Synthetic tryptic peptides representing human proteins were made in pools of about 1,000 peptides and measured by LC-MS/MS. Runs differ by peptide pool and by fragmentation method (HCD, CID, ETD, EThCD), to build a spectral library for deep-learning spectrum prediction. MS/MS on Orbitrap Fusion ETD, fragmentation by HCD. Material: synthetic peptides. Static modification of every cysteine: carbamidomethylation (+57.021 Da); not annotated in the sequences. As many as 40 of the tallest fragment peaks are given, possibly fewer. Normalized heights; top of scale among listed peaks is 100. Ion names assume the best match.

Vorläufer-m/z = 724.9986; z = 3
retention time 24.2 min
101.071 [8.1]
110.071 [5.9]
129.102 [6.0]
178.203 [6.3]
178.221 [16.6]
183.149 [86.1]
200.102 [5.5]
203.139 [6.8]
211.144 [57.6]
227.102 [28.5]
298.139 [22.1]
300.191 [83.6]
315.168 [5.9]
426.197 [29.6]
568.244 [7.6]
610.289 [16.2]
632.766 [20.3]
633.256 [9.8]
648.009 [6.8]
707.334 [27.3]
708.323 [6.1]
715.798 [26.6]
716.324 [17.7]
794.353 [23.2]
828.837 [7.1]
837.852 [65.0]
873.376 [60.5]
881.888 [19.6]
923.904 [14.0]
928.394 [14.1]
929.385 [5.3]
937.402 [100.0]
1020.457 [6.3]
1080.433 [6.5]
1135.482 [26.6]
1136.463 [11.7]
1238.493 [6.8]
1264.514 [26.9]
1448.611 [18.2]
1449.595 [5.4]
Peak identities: y2 +IA = 203.139 | y3 +P = 300.191 | b5 = 707.334 | b6 +S = 794.353 | b8 +PE = 1020.457 | b9 +D = 1135.482 | b9++ = 568.244 | b10 +E = 1264.514 | b10++ = 632.766 | b12 +PS = 1448.611 | b14++ +PE = 837.852 | b15++ +A = 873.376 | b16++ +Q = 937.402 | b12-H2O++ = 715.798 | b16-H2O++ = 928.394 | internal PI-CO = 183.149 | internal AQ = 200.102 | internal PI = 211.144 | internal PE = 227.102 | internal PEA = 298.139 | internal PEAQ = 426.197 | internal PSPEAQ = 610.289 | imm. Q = 101.071 | imm. H = 110.071 | b12 iso1 = 1449.595
Putative IDs: {"YSRHYSPEDEPSPEAQPIA": "99%"}
Modified residues: none | Formula: C95H137N25O34 | Calculated mass: 2171.9760 Da | Error: -0.9 ppm | Matched intensity: 84% | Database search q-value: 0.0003 | Precursor neutral mass: 2171.974 Da | Cleavage: one end was not made by the enzyme | Residues the ladder does not order: Y1-Y5, P7-E8, P11-S12, P13-E14, I18-A19